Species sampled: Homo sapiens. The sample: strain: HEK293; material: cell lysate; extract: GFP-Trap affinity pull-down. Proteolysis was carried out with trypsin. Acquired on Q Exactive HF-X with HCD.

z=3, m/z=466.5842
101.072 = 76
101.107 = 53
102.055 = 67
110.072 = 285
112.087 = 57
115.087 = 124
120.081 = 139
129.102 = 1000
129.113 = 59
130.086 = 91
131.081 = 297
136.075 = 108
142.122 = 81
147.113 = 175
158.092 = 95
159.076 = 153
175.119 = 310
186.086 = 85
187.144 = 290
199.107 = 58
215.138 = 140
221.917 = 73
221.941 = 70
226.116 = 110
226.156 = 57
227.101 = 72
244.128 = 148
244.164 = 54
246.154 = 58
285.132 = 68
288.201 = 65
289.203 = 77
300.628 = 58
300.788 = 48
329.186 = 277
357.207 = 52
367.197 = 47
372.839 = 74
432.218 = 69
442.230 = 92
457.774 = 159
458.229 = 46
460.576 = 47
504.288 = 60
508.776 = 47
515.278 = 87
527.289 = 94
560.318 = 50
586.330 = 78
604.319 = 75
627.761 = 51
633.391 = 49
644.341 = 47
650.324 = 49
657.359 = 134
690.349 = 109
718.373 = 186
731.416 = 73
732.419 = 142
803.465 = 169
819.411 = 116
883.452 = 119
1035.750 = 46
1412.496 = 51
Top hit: SADKIPEPKEQR [high, 99%]
PTMs: none; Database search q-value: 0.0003; Source protein: Protein PRRC2C (PRRC2C, Q9Y520); Observed mass: 1396.731 Da; Residues whose order the peaks leave open: S1-A2, D3-I5, P6-E7, E10-Q11
Annotation: 101.072 [Imm-Q] | 101.107 [Imm-K] | 102.055 [Imm-E] | 112.087 [Imm-R-NH3] | 129.113 [Imm-R] | 131.081 [a2] | 158.092 [y1-NH3] | 159.076 [b2] | 175.119 [y1] | 329.186 [y5++] | 432.218 [y3] | 442.230 [y7++] | 460.576 [precursor-H2O+++] | 515.278 [b5] | 560.318 [y4] | 657.359 [y5] | 883.452 [y7]